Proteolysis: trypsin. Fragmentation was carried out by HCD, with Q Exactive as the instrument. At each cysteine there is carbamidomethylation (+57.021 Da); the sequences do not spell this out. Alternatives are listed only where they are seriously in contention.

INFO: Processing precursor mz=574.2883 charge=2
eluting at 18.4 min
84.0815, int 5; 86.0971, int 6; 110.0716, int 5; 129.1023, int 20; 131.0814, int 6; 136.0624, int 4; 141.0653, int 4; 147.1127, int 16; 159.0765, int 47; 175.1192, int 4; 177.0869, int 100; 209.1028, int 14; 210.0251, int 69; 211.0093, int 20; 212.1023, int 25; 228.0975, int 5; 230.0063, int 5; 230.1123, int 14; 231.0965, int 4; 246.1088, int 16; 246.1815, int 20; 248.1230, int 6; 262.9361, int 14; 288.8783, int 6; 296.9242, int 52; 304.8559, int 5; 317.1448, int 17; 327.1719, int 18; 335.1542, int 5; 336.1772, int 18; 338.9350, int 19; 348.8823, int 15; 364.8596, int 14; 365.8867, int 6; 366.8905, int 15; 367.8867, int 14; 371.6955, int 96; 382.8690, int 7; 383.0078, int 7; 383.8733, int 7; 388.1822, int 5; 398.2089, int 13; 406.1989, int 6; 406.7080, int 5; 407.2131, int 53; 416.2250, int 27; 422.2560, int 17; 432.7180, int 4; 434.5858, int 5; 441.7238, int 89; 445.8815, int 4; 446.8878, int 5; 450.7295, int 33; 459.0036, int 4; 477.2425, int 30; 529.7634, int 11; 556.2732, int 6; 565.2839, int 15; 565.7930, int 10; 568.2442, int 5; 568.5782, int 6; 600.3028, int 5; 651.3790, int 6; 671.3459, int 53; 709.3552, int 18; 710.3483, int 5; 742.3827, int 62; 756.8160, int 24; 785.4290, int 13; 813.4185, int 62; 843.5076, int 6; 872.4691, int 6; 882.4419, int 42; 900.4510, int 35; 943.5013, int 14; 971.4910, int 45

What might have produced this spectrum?
RSTAPSAAASASA (99%)

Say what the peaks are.
159.0765,y2-H2O
177.0869,y2
228.0975,internal SAS-H2O
230.1123,y3-H2O
246.1088,internal SAS
248.1230,y3
317.1448,y4-H2O
335.1542,y4
336.1772,b7++
371.6955,b8++
388.1822,y5-H2O
407.2131,b9++
416.2250,b4
441.7238,b10-H2O++
450.7295,b10++
477.2425,b11-H2O++
529.7634,b12++
565.2839,parent-H2O++
600.3028,b6
671.3459,b7
742.3827,b8
785.4290,a9
813.4185,b9
882.4419,b10-H2O
900.4510,b10
971.4910,b11